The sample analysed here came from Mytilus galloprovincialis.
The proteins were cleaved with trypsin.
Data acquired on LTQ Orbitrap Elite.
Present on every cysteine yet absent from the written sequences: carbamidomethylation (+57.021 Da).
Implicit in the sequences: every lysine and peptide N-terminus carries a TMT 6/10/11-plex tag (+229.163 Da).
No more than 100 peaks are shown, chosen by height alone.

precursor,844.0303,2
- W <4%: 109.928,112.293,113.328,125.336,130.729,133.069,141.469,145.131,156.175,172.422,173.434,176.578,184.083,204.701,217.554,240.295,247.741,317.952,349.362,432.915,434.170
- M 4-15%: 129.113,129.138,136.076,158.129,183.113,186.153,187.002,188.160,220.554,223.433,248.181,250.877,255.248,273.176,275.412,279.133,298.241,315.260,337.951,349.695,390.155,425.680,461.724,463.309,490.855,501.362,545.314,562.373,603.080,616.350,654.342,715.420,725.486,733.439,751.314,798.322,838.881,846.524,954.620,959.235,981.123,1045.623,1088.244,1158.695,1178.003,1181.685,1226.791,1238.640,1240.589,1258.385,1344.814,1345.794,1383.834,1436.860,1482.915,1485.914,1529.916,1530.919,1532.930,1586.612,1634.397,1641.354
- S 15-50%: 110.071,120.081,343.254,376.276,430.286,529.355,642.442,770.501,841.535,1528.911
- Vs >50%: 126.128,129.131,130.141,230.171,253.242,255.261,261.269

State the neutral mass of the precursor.
In daltons, 1686.046, from (m/z − 1.00728) × 2.

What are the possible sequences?
ISVLQAIGNVSK
How sure: almost certain
Next best: none found

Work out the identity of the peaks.
y1 +K 376.28
y2 +S 463.31
y3 +V 562.37
y5 +GN 733.44
y6 +I 846.52
y8 +QA 1045.62
y9 +L 1158.70
y11 +SV 1344.81
b1 +I 343.25
b2 +S 430.29
b3 +V 529.36
b4 +L 642.44
b5 +Q 770.50
b6 +A 841.54
b7 +I 954.62
a1 315.26
a3 501.36
cleaved tag 230.17
tag reporter 126.13
tag reporter 129.13
tag reporter 129.14
tag reporter 130.14

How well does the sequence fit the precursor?
The mass error is +0.9 ppm, as the calculated m/z is 844.0296.

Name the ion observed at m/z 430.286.
m/z 430.286 is due to b2, that is, the first 2 residues (IS), charge 1+.

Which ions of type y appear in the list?
y1, y2, y3, y5, y6, y8, y9 and y11.

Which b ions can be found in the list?
b1, b2, b3, b4, b5, b6 and b7.